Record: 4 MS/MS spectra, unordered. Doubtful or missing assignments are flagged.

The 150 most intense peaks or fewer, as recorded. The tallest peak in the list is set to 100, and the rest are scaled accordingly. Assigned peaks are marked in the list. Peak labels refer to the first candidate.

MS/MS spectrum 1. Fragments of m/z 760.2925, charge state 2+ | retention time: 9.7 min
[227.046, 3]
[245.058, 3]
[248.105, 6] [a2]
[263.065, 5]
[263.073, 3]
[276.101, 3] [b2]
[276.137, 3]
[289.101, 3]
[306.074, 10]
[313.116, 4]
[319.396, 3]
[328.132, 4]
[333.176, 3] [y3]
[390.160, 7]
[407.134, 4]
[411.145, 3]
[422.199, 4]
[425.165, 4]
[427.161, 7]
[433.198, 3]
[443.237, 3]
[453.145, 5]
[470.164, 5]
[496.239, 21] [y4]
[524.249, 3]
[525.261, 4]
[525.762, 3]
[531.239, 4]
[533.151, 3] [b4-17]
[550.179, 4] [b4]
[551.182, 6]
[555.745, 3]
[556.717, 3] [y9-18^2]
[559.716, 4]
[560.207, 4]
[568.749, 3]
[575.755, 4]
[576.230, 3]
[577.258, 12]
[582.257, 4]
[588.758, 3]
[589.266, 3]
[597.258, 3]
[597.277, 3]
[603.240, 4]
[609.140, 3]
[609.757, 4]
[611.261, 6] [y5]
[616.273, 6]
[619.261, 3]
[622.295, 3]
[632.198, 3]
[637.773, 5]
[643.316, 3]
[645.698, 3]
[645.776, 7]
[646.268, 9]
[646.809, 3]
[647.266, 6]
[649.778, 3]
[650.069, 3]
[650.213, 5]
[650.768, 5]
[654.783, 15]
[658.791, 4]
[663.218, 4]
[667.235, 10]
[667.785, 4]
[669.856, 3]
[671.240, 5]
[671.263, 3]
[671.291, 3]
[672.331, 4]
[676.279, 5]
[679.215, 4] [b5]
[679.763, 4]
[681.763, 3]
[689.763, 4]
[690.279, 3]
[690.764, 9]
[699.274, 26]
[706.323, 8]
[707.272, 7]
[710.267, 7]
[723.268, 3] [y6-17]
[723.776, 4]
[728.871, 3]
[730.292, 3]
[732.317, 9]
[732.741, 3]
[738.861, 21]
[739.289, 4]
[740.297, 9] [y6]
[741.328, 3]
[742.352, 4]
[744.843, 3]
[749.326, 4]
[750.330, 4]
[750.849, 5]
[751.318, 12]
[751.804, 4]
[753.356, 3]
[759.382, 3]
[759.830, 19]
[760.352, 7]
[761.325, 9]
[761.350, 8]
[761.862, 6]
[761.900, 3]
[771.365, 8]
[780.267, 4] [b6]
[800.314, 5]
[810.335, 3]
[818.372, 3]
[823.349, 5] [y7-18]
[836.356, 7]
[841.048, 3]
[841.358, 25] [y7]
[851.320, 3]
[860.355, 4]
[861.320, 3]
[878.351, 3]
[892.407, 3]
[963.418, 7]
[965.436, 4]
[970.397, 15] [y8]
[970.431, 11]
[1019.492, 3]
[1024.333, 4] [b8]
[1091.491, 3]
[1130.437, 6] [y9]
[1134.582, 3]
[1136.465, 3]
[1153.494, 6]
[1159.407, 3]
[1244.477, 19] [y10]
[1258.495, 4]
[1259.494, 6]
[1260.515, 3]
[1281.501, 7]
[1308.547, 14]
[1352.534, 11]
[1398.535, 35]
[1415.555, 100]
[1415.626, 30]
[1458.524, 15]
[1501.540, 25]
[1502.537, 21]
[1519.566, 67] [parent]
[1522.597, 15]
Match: TC[+71.0371]NC[+57.0215]ETEDYGEK (40%)

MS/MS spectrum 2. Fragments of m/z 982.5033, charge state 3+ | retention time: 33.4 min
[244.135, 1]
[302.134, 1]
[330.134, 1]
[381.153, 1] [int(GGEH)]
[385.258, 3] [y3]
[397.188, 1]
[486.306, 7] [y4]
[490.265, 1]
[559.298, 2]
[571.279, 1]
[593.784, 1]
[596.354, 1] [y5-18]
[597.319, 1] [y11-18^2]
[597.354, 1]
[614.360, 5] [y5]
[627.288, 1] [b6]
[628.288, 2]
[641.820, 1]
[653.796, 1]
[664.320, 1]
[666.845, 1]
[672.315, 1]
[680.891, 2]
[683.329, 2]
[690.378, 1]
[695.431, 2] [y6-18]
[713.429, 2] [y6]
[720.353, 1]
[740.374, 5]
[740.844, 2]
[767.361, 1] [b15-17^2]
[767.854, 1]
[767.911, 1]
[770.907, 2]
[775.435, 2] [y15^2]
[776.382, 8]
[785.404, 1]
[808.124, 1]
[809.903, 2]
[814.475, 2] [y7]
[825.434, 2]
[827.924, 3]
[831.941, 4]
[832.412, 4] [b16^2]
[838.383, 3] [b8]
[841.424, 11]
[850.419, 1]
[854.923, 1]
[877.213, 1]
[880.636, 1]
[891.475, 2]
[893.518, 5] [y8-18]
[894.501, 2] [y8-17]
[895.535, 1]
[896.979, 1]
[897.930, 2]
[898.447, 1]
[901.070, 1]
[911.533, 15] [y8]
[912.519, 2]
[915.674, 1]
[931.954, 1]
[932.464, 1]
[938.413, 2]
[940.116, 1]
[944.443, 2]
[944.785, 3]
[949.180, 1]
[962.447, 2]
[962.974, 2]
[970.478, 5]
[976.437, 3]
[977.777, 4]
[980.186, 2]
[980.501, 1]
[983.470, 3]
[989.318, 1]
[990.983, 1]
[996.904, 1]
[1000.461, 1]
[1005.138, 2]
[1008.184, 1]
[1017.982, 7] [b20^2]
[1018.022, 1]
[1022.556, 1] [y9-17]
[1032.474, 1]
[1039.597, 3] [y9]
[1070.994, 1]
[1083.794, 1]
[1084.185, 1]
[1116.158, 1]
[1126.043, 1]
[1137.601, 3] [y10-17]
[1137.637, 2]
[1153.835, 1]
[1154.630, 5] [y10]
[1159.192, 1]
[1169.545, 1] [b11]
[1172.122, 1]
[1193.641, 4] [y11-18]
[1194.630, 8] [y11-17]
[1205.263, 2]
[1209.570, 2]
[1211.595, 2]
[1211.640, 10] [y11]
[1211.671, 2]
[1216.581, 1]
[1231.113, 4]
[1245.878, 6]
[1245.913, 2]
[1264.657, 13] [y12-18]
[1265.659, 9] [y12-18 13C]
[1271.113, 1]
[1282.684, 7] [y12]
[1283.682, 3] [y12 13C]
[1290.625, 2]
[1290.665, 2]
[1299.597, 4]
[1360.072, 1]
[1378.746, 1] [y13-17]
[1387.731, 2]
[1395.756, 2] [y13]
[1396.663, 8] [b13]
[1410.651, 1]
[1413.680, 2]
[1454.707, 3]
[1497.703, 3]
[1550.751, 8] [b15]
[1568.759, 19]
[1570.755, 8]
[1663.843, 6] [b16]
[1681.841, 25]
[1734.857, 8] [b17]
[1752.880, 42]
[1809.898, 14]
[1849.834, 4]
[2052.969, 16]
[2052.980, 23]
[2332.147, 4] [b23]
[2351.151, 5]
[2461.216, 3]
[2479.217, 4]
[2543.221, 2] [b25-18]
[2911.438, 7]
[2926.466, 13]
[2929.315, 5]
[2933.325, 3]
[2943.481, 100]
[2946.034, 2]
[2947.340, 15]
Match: FGGEHVPNSPFQVT[-18.0106]ALAGDQPTVQTPLR (35%)

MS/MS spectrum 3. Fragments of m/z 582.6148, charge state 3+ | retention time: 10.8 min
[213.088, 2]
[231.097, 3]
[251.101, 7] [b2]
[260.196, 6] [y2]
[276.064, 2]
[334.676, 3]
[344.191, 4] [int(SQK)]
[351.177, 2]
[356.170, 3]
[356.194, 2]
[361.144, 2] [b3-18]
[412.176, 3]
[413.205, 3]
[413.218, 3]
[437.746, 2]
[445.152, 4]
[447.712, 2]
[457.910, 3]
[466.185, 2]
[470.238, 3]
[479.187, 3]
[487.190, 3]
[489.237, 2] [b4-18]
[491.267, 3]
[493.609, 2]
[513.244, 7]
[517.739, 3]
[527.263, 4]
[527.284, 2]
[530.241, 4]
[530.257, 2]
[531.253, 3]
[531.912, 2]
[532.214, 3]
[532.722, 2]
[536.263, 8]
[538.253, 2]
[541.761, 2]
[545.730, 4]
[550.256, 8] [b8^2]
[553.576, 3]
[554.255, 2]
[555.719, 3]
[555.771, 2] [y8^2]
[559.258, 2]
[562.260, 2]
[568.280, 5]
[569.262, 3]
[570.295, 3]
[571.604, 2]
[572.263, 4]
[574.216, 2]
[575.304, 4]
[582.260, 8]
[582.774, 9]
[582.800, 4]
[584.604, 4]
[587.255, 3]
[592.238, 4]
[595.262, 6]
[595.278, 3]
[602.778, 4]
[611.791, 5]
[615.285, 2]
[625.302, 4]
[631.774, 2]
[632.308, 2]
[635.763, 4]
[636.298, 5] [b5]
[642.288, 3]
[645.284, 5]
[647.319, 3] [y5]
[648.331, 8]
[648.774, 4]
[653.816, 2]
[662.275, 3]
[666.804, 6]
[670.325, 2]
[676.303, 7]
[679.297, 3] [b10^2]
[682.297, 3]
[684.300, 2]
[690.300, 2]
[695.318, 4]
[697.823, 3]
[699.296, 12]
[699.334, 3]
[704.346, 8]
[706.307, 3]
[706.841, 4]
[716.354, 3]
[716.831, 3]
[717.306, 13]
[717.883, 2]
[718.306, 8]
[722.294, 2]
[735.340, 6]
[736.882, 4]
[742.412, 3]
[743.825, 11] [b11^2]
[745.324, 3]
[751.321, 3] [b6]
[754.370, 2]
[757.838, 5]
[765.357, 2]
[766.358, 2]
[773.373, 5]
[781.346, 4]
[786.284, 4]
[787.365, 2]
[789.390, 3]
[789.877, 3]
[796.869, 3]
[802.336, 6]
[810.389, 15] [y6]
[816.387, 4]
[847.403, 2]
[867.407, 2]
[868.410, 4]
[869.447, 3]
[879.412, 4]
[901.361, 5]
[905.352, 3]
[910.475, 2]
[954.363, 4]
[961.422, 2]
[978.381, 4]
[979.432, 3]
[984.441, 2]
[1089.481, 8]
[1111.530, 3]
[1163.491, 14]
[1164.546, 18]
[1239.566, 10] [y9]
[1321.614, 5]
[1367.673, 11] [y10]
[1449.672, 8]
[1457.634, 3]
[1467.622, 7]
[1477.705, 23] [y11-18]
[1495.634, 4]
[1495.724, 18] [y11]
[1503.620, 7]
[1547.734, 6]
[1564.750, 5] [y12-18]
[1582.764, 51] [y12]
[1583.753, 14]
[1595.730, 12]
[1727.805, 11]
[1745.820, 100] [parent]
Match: YSQKEDK[+57.0215]YEEEIK (55%); else YSQKEDKYEE[+57.0215]EIK (10%)
Too few site-determining ions to place the modification firmly.

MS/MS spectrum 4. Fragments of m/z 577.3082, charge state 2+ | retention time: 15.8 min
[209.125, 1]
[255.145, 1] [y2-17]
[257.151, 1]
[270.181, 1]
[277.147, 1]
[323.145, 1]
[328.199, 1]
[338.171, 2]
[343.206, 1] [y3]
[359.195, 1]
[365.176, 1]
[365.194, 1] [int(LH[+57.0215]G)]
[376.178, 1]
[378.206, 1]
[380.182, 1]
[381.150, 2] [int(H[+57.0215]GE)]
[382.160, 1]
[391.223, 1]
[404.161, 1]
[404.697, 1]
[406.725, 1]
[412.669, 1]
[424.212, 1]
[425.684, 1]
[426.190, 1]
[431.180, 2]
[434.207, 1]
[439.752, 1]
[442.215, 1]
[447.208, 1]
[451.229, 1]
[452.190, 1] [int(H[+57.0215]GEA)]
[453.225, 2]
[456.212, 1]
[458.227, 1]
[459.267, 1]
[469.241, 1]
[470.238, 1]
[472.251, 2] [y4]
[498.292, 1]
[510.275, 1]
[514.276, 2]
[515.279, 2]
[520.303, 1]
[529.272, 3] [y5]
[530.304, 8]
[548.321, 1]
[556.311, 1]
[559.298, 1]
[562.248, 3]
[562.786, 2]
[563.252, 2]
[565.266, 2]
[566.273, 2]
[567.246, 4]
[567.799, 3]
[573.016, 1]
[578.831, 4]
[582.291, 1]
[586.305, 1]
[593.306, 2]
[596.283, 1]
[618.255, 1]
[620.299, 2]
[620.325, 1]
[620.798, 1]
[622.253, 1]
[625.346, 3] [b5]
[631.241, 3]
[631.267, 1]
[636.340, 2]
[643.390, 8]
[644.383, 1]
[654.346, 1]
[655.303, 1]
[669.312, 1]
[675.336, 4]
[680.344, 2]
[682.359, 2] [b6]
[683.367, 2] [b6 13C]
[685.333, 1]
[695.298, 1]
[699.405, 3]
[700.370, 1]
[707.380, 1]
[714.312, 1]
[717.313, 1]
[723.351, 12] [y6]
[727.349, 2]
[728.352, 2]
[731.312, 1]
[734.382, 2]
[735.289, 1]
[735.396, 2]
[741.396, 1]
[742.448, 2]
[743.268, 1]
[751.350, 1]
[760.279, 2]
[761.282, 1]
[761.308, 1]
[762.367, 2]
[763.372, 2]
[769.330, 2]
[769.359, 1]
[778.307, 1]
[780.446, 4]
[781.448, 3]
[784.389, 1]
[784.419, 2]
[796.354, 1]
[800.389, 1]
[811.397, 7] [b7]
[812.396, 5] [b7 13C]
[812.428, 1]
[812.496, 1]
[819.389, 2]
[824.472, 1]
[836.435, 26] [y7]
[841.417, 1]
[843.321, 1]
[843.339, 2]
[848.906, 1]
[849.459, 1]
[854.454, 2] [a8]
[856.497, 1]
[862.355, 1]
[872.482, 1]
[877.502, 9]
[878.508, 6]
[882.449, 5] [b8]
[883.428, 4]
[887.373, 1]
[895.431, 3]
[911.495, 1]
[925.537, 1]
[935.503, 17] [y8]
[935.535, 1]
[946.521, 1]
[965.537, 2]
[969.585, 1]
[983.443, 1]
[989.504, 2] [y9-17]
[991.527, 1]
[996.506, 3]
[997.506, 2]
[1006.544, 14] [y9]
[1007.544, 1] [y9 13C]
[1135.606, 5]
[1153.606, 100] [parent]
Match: FAVLH[+57.0215]GEAPR (75%)

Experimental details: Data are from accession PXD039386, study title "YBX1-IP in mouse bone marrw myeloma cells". Taxon: Mus musculus. Experimental condition: material: bone marrow myeloma cells; treatment: immunoprecipitation with anti-YBX1 antibody; extract: YBX1 immunoprecipitate, in-gel trypsin digest. Cleavage enzyme: trypsin. Instrument used: Q Exactive HF. Fragmentation used: CID.